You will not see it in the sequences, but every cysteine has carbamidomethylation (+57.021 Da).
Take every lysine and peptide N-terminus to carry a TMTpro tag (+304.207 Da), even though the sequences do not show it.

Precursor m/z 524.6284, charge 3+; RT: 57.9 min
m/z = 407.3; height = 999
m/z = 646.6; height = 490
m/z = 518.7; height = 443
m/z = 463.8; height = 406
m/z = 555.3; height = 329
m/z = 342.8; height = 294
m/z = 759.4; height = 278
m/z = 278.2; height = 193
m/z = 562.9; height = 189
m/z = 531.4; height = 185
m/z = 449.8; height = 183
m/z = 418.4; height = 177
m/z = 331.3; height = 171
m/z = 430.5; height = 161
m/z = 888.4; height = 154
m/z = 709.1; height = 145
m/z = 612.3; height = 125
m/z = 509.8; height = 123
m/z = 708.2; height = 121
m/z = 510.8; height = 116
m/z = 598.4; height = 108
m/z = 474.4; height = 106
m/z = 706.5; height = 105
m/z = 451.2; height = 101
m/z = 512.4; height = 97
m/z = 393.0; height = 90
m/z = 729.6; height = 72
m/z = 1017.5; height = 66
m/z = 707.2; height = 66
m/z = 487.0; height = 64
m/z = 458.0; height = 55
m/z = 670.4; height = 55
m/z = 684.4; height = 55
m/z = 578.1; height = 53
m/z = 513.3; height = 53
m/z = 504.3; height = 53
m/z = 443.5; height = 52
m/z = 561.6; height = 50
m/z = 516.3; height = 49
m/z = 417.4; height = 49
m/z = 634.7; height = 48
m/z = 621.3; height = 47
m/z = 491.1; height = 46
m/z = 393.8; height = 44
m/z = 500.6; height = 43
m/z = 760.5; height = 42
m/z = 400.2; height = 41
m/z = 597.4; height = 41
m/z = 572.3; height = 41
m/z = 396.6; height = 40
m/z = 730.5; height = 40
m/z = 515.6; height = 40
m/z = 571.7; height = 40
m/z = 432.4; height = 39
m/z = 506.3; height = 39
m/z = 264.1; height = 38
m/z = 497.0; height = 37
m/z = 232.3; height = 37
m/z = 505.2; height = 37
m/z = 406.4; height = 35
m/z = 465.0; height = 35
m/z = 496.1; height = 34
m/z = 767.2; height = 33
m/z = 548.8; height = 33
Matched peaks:
| m/z | ion |
|---|---|
| 407.3 | b4^2+ |
| 646.6 | y6 |
| 518.7 | precursor-18^3+ |
| 463.8 | b5^2+ |
| 555.3 | b2 |
| 342.8 | b3^2+ |
| 759.4 | y7 |
| 278.2 | b2^2+ |
| 562.9 | b7-18^2+ |
| 531.4 | y5 |
| 418.4 | b1 |
| 331.3 | y3 |
| 430.5 | y4 |
| 888.4 | y8 |
| 612.3 | b8-18^2+ |
| 512.4 | b6-18^2+ |
| 1017.5 | y9 |
| 684.4 | b3 |
| 578.1 | y10^2+ |
| 760.5 | y7 isotope |
| 232.3 | y2 |
Ranking:
1) IHEELDTVVGR | 0.99
Mods: only the fixed ones | Elemental formula: C62[13C]7H115N17[15N]2O22 | Organism: Mus musculus | Measured neutral mass: 1570.863 Da

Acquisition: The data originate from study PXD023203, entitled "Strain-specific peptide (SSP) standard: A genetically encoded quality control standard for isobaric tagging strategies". The biological source of the sample is Mus musculus. Cleaved with trypsin. For these measurements the instrument was Orbitrap Eclipse and fragmentation was done by CID. Expect fragment mass errors of up to 0.5 m/z.